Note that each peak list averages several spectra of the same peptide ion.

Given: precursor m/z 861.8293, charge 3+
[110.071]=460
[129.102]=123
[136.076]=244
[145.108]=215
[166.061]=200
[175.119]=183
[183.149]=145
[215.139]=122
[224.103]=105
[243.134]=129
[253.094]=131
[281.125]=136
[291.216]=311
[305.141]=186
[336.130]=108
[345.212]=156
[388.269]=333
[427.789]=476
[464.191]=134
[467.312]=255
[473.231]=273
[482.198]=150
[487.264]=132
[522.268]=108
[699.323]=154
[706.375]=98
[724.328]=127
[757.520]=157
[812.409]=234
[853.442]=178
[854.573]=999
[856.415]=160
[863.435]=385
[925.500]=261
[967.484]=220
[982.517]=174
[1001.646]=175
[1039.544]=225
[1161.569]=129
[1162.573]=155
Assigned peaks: tag ion at 145.108, internal EL-CO at 215.139, internal EL at 243.134, y1 at 291.216, b1 at 305.141, y2 at 388.269, y5++ at 427.789, internal PPK(+144.10) at 467.312, b3 at 473.231, b5 at 699.323, y4 at 757.520, b6 at 812.409, y5 at 854.573, b7 at 925.500, b8 at 982.517, y6 at 1001.646, b9 at 1039.544
Top candidate: (+144.10)-C(+57.02)PAPELLGGPSVFLFPPK(+144.10)PK(+144.10) [confident]
Calculated monoisotopic mass: 2582.4660 Da; Residues whose order the peaks leave open: P2-A3, P4-E5, P10-L14, P17-K18

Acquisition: Sample from Plasmodium falciparum. The fragmentation method was HCD.